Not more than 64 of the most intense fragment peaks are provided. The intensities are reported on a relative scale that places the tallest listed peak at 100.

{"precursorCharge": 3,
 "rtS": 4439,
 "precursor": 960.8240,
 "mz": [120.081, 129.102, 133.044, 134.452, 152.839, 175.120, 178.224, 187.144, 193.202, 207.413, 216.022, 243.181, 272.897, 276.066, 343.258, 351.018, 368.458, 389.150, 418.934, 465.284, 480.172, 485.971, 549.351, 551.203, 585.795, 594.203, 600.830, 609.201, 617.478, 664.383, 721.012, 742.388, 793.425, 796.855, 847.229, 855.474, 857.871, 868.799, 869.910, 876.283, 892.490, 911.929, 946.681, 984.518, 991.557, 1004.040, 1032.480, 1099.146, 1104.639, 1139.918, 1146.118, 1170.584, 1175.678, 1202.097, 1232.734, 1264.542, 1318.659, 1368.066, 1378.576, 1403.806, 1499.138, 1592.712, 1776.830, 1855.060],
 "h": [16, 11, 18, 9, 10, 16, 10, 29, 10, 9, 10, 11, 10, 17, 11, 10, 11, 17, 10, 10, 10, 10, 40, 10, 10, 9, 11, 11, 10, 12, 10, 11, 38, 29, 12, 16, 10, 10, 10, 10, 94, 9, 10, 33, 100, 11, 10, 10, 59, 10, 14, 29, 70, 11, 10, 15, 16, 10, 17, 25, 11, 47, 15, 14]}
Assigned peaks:
y1+ +R	175.120
y4+ +VKF	549.351
y5+ +D	664.383
y6+ +E	793.425
y7+ +V	892.490
y8+ +V	991.557
y9+ +I	1104.639
y10+ +A	1175.678
y12+ +DI	1403.806
b6+	742.388
b7+ +L	855.474
b8+ +E	984.518
b10+ +GE	1170.584
b10++	585.795
b13+ +FC[+57.0215]D	1592.712
b13++	796.855
b15+ +IA	1776.830
a2+	187.144
internal-C[+57.0215]D	276.066
internal-C[+57.0215]DI	389.150
immonium F	120.081
immonium C(cam)	133.044
Candidate sequences:
* TLNEQRLEGEFC[+57.0215]DIAIVVEDVKFR	secure, 99%
Modified residues: carbamidomethylation on C12 | Elemental formula: C126H202N34O41S | Calculated monoisotopic mass: 2879.4487 Da | Explained intensity: 62% | Bonds covered: 14 of 23 | Protein: Zinc finger and BTB domain-containing protein 14 (ZBTB14, O43829) | Residues: 25-48 | Observed mass: 2879.450 Da

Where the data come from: Derived from Homo sapiens. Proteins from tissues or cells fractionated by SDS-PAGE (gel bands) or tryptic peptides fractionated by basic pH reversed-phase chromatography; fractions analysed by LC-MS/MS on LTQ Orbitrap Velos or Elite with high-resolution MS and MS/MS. Digestion enzyme: trypsin. Peptide fragmentation: HCD.